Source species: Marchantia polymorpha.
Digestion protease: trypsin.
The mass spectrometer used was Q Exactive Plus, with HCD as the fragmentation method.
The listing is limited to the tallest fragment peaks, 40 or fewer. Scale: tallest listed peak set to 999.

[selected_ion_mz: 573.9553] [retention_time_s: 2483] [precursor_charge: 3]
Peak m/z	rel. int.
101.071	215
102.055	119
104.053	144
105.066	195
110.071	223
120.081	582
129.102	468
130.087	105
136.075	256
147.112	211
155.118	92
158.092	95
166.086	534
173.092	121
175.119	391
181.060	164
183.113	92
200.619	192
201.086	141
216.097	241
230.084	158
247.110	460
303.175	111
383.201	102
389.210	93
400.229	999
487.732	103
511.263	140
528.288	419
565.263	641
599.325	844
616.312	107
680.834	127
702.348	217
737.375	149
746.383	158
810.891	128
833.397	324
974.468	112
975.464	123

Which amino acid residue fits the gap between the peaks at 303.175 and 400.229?
They sit 97.054 apart, and that matches proline (P) (residue mass 97.053).

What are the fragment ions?
175.119 -> y1 +R, 303.175 -> y3 +GA, 400.229 -> y4 +P, 200.619 -> y4²⁺, 528.288 -> y5 +Q, 599.325 -> y6 +A, 616.312 -> y11²⁺, 680.834 -> y12²⁺ +E, 737.375 -> y13²⁺ +I, 810.891 -> y14²⁺ +M[Oxidation], 247.110 -> b2 +VM[Oxidation], 974.468 -> b8, 487.732 -> b8²⁺, 158.092 -> y1-NH3, 383.201 -> y4-NH3, 511.263 -> y5-NH3, 183.113 -> b2-CH4SO, 101.071 -> imm(Q), 102.055 -> imm(E), 104.053 -> imm(M), 120.081 -> imm(F), 975.464 -> b8 M+1

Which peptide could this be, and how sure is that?
VM[Oxidation]IEKENNFAQPGAR, 0.99